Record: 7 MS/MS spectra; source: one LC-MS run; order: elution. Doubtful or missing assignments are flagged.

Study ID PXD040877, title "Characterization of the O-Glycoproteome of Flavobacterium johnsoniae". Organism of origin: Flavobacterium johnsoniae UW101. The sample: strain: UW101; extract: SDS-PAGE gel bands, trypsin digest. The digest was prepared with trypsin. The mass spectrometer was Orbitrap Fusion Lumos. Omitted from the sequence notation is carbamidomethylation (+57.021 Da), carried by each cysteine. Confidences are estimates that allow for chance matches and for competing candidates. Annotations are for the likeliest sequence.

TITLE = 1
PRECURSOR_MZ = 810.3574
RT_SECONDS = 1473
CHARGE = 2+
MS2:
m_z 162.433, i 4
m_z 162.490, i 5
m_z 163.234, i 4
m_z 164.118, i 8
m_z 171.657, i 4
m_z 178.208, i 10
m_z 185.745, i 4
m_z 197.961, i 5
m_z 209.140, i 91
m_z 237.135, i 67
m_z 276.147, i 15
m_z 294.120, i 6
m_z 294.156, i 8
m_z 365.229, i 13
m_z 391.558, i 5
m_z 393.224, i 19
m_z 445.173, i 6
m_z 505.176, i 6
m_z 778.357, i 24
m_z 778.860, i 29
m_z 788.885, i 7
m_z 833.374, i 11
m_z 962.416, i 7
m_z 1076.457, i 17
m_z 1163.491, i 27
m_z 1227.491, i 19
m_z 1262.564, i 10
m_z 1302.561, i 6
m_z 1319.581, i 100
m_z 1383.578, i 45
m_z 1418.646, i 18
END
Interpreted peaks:
| m/z | ion |
|---|---|
| 1227.49 | y10 |
| 1383.58 | y12 |
| 237.14 | b2 |
| 294.16 | b3 |
| 393.22 | b4 |
| 833.37 | y7-CH4SO |
| 962.42 | y8-CH4SO |
| 1076.46 | y9-CH4SO |
| 1163.49 | y10-CH4SO |
| 1262.56 | y11-CH4SO |
| 1319.58 | y12-CH4SO |
| 1418.65 | y13-CH4SO |
| 276.15 | b3-H2O |
| 209.14 | a2 |
| 365.23 | a4 |
| 778.36 | parent-CH4SO++ |
| 778.86 | parent-CH4SO++ isotope |
Top candidate: HVGVSNENSWGM[+15.9949]MR (prob. 30%); HVGVSNENSWGMM[+15.9949]R (prob. 30%)

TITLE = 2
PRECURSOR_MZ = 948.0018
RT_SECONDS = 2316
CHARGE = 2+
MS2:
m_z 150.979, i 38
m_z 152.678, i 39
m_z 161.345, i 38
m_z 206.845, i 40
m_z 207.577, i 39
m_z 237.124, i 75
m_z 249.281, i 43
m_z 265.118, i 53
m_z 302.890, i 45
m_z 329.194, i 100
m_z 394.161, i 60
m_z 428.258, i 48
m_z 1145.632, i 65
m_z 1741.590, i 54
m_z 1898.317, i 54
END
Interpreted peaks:
| m/z | ion |
|---|---|
| 329.19 | y3 |
| 428.26 | y4 |
| 1145.63 | y10 |
| 265.12 | b2 |
| 394.16 | b3 |
| 237.12 | a2 |
Top candidate: TYELDKYNIDLVVPGR (prob. 90%)
Monoisotopic mass: 1893.9836 Da
Precursor mass error: +2.9 ppm
Source protein: Candidate d-4,5-unsaturated beta-glycuronidase Glycoside hydrolase family 105 (Fjoh_4250, A5FC14)
Organism: Flavobacterium johnsoniae
Residues whose order the peaks leave open: T1-Y2, L4-K6, Y7-V12, P14-R16

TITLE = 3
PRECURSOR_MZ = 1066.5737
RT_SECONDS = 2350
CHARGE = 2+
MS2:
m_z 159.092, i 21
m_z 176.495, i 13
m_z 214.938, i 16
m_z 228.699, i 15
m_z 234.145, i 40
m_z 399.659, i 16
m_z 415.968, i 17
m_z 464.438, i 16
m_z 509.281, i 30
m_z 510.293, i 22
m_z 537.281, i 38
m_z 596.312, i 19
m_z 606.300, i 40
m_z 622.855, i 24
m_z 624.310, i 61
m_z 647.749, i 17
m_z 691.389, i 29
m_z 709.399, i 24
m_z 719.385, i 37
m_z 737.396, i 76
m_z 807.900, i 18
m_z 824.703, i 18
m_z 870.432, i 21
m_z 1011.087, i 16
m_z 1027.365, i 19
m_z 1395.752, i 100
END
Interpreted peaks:
| m/z | ion |
|---|---|
| 234.15 | y2 |
| 510.29 | y4 |
| 870.43 | y7 |
| 1395.75 | y12 |
| 537.28 | b6 |
| 624.31 | b7 |
| 737.40 | b8 |
| 606.30 | b7-H2O |
| 719.39 | b8-H2O |
| 622.86 | b13-H2O++ |
| 509.28 | a6 |
| 596.31 | a7 |
| 709.40 | a8 |
| 159.09 | immonium W |
Top candidate: VVGSGHSIPITTISSWYLSK (prob. 90%)
Monoisotopic mass: 2131.1314 Da
Precursor mass error: +0.7 ppm
Source protein: YD repeat protein (Fjoh_2667, A5FDH9)
Organism: Flavobacterium johnsoniae
Residues whose order the peaks leave open: V1-H6, P9-I13, S14-W16, Y17-L18, S19-K20

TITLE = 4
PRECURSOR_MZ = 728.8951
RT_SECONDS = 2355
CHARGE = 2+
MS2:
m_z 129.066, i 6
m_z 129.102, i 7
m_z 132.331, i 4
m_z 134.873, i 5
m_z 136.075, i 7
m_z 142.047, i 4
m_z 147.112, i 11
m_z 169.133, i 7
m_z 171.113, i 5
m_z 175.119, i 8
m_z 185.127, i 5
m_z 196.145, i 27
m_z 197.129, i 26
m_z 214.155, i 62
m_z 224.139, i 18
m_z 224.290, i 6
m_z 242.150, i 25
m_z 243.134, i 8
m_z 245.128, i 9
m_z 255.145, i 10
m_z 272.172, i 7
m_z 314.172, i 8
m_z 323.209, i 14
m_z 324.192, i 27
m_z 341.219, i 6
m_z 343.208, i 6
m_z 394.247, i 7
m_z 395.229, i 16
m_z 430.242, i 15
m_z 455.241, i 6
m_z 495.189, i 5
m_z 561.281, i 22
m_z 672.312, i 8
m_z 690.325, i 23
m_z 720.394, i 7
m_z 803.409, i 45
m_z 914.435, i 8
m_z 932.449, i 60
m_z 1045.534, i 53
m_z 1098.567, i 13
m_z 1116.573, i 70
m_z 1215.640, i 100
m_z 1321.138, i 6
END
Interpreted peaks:
| m/z | ion |
|---|---|
| 175.12 | y1 |
| 272.17 | y2 |
| 343.21 | y3 |
| 430.24 | y4 |
| 561.28 | y5 |
| 690.33 | y6 |
| 803.41 | y7 |
| 932.45 | y8 |
| 1045.53 | y9 |
| 1116.57 | y10 |
| 1215.64 | y11 |
| 242.15 | b2 |
| 341.22 | b3 |
| 255.15 | y2-NH3 |
| 672.31 | y6-H2O |
| 914.44 | y8-H2O |
| 1098.57 | y10-H2O |
| 224.14 | b2-H2O |
| 323.21 | b3-H2O |
| 324.19 | b3-NH3 |
| 394.25 | b4-H2O |
| 395.23 | b4-NH3 |
| 214.16 | a2 |
| 171.11 | internal VA |
| 185.13 | internal AL |
| 243.13 | internal LE |
| 314.17 | internal ALE |
Top candidate: QIVALEIEMSAPR (prob. 99%)
Monoisotopic mass: 1455.7755 Da
Precursor mass error: +0.1 ppm
Source protein: PgPepO oligopeptidase peptidase family M13 (Fjoh_0959, A5FLC8)
Organism: Flavobacterium johnsoniae
Residues whose order the peaks leave open: Q1-I2

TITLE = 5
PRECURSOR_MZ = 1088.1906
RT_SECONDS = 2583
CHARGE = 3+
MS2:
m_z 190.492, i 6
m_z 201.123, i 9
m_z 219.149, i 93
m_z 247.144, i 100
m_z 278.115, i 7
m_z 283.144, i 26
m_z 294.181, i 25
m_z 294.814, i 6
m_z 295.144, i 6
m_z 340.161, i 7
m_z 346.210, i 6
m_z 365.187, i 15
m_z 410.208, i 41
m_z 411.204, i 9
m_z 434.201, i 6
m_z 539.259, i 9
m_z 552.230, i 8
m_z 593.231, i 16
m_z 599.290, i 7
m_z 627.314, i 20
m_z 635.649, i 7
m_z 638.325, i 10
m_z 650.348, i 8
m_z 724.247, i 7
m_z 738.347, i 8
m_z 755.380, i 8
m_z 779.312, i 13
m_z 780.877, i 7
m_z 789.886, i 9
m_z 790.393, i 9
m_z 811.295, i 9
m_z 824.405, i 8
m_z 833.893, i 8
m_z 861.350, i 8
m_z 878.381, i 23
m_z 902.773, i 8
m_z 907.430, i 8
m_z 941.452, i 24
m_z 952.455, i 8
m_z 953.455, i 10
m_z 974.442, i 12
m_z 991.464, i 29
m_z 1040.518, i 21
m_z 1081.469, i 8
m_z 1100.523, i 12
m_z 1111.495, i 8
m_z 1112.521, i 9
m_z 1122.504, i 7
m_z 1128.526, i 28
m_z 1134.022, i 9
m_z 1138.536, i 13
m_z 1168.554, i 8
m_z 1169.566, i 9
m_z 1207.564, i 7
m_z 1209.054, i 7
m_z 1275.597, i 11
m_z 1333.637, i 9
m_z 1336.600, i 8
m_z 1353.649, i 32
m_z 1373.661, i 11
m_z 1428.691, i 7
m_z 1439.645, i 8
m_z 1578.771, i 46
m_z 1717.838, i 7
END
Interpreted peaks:
| m/z | ion |
|---|---|
| 294.18 | y2 |
| 627.31 | y5 |
| 941.45 | y7 |
| 1040.52 | y8 |
| 1353.65 | y11 |
| 1578.77 | y13 |
| 789.89 | y13++ |
| 247.14 | b2 |
| 410.21 | b3 |
| 738.35 | y6-NH3 |
| 780.88 | y13-H2O++ |
| 833.89 | b13-H2O++ |
| 219.15 | a2 |
| 295.14 | internal FF |
| 340.16 | internal PQN |
| 539.26 | internal PQNAQ |
| 593.23 | internal PDENH |
| 638.33 | internal PQNAQV |
| 779.31 | internal PDENHW |
| 790.39 | y13++ isotope |
Top candidate: FVYFPDENHWVLHPQNAQVWQGEFFK (prob. 90%)
Monoisotopic mass: 3261.5461 Da
Precursor mass error: +1.2 ppm
Source protein: Peptidase S9, prolyl oligopeptidase active site domain protein (Fjoh_0636, A5FM97)
Organism: Flavobacterium johnsoniae
Residues whose order the peaks leave open: F1-V2, F4-H13, P14-Q15, N16-Q18, W20-Q21, G22-F24, F25-K26

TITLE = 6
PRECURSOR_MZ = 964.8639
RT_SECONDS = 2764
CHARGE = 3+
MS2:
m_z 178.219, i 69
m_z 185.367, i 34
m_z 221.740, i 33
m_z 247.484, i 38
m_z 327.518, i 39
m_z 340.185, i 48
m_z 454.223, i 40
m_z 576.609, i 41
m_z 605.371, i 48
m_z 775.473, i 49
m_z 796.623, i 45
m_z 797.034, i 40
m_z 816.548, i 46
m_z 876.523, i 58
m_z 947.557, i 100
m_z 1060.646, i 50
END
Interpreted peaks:
| m/z | ion |
|---|---|
| 605.37 | y5 |
| 775.47 | y7 |
| 876.52 | y8 |
| 947.56 | y9 |
| 1060.65 | y10 |
| 340.19 | internal PEL |
Top candidate: IKPELVAFSTQGTSNSTALATGIITLMK (prob. 60%)

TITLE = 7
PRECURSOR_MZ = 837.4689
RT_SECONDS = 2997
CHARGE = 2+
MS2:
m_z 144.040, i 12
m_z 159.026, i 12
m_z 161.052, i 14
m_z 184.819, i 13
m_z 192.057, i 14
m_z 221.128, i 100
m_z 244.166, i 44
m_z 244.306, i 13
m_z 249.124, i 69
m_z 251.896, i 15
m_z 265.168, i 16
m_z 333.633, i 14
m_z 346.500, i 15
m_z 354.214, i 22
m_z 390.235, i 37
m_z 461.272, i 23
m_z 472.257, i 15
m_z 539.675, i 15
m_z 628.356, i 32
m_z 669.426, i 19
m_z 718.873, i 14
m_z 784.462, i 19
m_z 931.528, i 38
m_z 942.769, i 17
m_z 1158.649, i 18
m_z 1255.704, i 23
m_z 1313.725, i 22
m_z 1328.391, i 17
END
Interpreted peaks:
| m/z | ion |
|---|---|
| 244.17 | y2 |
| 669.43 | y6 |
| 784.46 | y7 |
| 931.53 | y8 |
| 1158.65 | y11 |
| 1255.70 | y12 |
| 628.36 | y12++ |
| 249.12 | b2 |
| 354.21 | y3-H2O |
| 221.13 | a2 |
| 472.26 | internal PGGLF |
Top candidate: TFIGPGGLFDILAQPK (prob. 90%)
Monoisotopic mass: 1672.9188 Da
Precursor mass error: +2.6 ppm
Source protein: CarboxypepD_reg-like domain-containing protein (Fjoh_1771, A5FJ21)
Organism: Flavobacterium johnsoniae
Residues whose order the peaks leave open: T1-F2, I3-G4, G6-L8, I11-Q14, P15-K16